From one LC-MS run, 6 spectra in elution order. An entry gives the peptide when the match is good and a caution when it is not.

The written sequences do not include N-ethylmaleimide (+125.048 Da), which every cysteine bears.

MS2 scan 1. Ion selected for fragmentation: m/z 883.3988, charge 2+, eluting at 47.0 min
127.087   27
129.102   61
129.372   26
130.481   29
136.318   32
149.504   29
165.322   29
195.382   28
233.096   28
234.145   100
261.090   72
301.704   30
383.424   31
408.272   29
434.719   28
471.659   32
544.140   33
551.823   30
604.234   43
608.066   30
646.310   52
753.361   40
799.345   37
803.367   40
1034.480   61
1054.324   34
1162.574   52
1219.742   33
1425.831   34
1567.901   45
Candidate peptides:
  MEVDEKANDDQSAVSK (fairly high, 90%)
Mods: none
Molecular formula: C70H116N20O31S
Monoisotopic mass: 1764.7836 Da
Bond coverage: 6 of 15
Precursor neutral mass: 1764.783 Da
Peak assignments:
- y1-H2O, 129.102
- a2, 233.096
- y2, 234.145
- b2, 261.090
- b5, 604.234
- y12 2+, 646.310
- y14 2+, 753.361
- b7, 803.367
- y10, 1034.480
- y11, 1162.574

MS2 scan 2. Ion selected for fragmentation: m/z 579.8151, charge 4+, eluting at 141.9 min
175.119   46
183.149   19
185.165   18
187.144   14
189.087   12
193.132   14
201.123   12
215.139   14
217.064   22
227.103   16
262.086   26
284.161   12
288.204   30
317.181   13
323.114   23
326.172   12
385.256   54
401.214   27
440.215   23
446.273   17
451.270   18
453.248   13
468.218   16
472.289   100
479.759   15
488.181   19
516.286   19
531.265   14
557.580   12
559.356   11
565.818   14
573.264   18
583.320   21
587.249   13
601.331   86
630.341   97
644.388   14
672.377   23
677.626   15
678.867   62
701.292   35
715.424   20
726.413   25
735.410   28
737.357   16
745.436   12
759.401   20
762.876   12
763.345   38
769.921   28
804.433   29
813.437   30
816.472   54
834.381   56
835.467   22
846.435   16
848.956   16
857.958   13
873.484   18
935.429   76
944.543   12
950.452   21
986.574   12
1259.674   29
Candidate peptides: no reliable match
Precursor neutral mass: 2315.231 Da

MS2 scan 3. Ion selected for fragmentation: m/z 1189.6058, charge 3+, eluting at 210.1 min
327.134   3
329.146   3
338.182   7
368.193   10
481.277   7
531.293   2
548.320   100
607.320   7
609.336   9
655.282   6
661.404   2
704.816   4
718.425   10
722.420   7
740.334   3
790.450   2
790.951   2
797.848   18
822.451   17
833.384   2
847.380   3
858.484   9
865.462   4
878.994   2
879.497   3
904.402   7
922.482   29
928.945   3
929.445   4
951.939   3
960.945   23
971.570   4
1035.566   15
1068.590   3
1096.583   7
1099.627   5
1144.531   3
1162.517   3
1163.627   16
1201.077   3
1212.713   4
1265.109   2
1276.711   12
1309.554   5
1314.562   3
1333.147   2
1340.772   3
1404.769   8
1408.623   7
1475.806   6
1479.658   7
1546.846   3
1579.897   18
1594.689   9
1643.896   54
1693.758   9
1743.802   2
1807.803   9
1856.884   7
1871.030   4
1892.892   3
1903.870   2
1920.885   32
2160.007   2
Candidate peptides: not identified
Precursor neutral mass: 3565.796 Da

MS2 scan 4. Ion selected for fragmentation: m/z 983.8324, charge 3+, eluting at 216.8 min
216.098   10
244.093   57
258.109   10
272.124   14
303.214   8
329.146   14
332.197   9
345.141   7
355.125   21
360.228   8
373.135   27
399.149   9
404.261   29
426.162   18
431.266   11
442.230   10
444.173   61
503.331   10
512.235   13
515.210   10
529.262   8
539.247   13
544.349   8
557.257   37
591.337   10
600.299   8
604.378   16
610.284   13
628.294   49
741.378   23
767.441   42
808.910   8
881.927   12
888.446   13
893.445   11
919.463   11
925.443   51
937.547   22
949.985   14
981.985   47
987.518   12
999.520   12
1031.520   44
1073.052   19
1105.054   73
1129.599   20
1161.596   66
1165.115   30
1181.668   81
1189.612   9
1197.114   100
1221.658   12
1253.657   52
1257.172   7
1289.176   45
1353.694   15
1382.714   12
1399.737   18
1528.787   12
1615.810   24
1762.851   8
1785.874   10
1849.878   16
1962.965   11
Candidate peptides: none found
Precursor neutral mass: 2948.475 Da

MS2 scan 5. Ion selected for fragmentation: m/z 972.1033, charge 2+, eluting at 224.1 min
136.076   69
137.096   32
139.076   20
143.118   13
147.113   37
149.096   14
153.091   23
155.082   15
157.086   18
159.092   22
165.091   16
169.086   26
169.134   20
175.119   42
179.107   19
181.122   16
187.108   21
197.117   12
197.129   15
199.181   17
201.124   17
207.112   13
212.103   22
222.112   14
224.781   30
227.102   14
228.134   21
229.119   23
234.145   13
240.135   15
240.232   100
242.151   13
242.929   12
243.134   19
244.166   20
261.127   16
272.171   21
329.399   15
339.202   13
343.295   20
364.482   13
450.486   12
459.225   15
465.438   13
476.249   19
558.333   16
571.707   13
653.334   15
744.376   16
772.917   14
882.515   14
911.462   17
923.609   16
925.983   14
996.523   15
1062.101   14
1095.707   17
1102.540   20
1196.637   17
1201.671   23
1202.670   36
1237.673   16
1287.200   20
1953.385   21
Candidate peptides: not identified
Precursor neutral mass: 1942.192 Da

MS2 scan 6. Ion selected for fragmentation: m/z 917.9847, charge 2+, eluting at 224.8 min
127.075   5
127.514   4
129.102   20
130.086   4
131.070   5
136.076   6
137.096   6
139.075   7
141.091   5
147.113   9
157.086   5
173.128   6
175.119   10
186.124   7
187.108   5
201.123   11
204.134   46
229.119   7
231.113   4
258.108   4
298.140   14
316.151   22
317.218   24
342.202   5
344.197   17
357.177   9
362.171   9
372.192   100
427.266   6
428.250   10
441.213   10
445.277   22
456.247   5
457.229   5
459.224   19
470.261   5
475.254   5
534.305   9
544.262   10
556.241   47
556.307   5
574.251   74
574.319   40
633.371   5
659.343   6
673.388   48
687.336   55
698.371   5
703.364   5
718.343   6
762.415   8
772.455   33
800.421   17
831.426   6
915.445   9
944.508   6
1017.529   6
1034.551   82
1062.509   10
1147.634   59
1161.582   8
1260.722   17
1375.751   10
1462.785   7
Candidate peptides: unknown
Precursor neutral mass: 1833.955 Da

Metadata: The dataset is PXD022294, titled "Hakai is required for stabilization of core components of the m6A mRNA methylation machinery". The sample derives from Drosophila melanogaster. Digestion protease: trypsin. Fragment spectra were generated by HCD and measured on Q Exactive Plus.